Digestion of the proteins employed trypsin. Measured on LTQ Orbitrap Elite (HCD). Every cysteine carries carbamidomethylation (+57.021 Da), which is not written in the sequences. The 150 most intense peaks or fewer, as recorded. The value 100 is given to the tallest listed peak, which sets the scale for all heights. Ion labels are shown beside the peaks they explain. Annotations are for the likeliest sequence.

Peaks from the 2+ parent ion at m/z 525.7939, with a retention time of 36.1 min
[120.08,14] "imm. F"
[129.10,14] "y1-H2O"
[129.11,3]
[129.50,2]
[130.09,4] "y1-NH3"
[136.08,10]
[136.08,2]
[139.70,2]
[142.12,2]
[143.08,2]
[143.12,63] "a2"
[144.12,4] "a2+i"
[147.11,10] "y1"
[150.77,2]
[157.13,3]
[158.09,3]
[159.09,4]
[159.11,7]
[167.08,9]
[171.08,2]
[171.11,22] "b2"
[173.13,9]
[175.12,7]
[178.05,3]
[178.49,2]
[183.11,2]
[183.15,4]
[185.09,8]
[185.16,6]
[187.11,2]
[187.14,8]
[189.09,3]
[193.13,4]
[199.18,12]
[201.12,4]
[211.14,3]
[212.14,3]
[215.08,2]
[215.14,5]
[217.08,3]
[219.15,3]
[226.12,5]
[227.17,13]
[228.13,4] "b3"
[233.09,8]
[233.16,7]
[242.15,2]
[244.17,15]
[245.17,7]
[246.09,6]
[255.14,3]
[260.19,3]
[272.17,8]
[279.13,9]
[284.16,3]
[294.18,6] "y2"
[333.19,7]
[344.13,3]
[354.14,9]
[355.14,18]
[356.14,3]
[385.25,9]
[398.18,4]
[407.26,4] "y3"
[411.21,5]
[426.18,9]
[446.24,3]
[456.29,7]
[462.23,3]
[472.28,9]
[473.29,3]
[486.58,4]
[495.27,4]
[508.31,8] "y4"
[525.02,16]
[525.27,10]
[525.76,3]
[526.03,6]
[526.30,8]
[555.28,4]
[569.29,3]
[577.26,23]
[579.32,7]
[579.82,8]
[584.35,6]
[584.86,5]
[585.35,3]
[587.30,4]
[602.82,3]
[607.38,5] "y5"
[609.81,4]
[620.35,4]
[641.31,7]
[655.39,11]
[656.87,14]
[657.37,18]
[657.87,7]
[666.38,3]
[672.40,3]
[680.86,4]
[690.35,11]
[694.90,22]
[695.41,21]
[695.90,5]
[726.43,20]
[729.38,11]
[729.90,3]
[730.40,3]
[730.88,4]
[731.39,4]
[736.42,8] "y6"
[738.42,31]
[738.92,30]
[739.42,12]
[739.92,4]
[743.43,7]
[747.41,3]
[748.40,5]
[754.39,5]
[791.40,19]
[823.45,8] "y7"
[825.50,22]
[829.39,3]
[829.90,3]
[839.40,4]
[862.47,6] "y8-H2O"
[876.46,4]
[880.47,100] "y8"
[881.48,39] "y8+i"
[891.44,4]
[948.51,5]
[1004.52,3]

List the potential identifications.
  AVGSEVTLFK (confidence 99%)

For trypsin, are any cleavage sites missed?
The peptide contains none.

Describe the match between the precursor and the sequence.
The deviation from the calculated m/z of 525.7951 is -2.3 ppm.

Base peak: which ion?
The m/z 880.47 peak is y8, meaning the last 8 residues (GSEVTLFK), charge 1+.